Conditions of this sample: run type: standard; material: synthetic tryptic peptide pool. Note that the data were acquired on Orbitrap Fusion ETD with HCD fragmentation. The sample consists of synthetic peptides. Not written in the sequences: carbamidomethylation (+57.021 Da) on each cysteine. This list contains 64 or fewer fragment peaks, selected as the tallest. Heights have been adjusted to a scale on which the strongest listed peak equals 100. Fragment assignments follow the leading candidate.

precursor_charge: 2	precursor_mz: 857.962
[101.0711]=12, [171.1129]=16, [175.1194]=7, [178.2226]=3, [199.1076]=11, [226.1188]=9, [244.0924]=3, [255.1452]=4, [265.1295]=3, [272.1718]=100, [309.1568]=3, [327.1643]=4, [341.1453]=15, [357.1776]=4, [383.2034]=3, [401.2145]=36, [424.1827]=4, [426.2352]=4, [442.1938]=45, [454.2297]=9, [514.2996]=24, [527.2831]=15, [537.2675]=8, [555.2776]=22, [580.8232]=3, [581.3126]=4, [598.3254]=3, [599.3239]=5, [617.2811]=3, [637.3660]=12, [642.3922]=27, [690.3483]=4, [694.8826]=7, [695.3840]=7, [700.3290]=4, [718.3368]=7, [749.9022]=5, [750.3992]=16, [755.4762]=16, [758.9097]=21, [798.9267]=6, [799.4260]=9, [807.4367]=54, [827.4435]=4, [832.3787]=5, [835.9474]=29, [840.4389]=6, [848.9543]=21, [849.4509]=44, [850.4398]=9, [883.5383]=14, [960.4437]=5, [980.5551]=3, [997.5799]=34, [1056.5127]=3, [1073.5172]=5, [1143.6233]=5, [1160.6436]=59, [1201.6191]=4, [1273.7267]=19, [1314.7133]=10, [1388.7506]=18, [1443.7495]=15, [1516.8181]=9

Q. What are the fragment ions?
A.
y1 +R: 175.12
y2 +P: 272.17
y3 +E: 401.21
y4 +I: 514.30
y5 +K: 642.39
y6 +L: 755.48
y7 +Q: 883.54
y8 +N: 997.58
y9 +Y: 1160.64
y9(2+): 580.82
y10 +I: 1273.73
y10(2+): 637.37
y11 +D: 1388.75
y11(2+): 694.88
y12 +Q: 1516.82
y12(2+): 758.91
y13(2+) +P: 807.44
b2 +TP: 199.11
b3 +Q: 327.16
b4 +D: 442.19
b5 +I: 555.28
b6 +Y: 718.34
b7 +N: 832.38
b8 +Q: 960.44
b9 +L: 1073.52
b10 +K: 1201.62
b11 +I: 1314.71
b12 +E: 1443.75
y2-NH3: 255.15
y3-H2O: 383.20
y8-NH3: 980.56
y9-NH3: 1143.62
y12-H2O(2+): 749.90
y12-NH3(2+): 750.40
y13-NH3(2+): 798.93
b3-H2O: 309.16
b4-H2O: 424.18
b5-H2O: 537.27
b6-H2O: 700.33
b9-NH3: 1056.51
a2: 171.11
a5: 527.28
a6: 690.35
p-H2O(2+): 848.95
p-NH3(2+): 849.45
internal PQ: 226.12
internal QD: 244.09
internal PQD: 341.15
internal QDI: 357.18
internal PQDI: 454.23
imm. Q: 101.07
y11(2+) iso1: 695.38
y13-NH3(2+) iso1: 799.43

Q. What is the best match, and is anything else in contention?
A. TPQDIYNQLKIEPR
Certainty: confident

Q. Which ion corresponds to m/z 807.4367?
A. That peak, m/z 807.4367, is y13(2+): the last 13 residues (PQDIYNQLKIEPR), charge 2+.